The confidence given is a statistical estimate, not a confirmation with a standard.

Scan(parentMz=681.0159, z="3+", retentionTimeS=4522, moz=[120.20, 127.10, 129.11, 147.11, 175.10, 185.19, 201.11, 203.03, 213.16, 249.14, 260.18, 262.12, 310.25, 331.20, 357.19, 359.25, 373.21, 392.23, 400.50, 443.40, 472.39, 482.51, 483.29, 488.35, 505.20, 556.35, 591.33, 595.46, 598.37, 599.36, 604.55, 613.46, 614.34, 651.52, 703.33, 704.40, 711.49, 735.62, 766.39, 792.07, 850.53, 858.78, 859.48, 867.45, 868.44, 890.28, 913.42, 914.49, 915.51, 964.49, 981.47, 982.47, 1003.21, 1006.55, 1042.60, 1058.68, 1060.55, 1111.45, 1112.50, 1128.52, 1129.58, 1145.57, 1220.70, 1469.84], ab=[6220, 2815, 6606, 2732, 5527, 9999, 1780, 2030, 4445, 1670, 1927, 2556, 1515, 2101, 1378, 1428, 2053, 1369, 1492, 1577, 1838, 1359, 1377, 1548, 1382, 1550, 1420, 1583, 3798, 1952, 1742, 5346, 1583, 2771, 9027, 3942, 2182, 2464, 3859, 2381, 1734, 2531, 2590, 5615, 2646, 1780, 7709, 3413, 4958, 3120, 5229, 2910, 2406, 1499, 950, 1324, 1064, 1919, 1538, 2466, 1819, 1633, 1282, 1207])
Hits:
1. AMLKDSGPLFNTDYDILK (0.99)
PTMs: none; Formula: C92H145N21O29S; Bond coverage: 10 of 17; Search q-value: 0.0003; Protein: DNA polymerase delta subunit 3 (POLD3, Q15054); Stretches of unproven order: A1-M2, L3-G7, P8-L9, D13-Y14
Explained peaks: 120.20 F immonium, 129.11 y1-H2O, 147.11 y1, 175.10 a2, 203.03 b2, 260.18 y2, 373.21 y3, 488.35 y4, 703.33 b7, 704.40 b7 isotope, 766.39 y6, 867.45 y7, 868.44 y7 isotope, 913.42 b9, 914.49 b9 isotope, 964.49 y8-NH3, 981.47 y8, 982.47 y8 isotope, 1060.55 b10, 1128.52 y9, 1129.58 y9 isotope

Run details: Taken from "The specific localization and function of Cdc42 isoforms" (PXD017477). The biological source of the sample is Homo sapiens. The study asks whether the two splice isoforms of CDC42, the ubiquitous (CDC42u) and the brain isoform (CDC42b), bind different partners. GFP-tagged constitutively active forms of each isoform, and a GFP-only control, were expressed in HEK cells and pulled down with GFP-Trap beads. Co-precipitated proteins were identified by LC-MS/MS with 4 replicates per condition. The sample: strain: HEK; material: cell lysate; extract: GFP-Trap immunoprecipitation, on-bead trypsin/LysC digest; time: 2 days after transfection. The protein sample was treated with trypsin for digestion. Spectra were recorded on Orbitrap Fusion using HCD fragmentation. Fragment masses are of low resolution, good to about 0.5 m/z.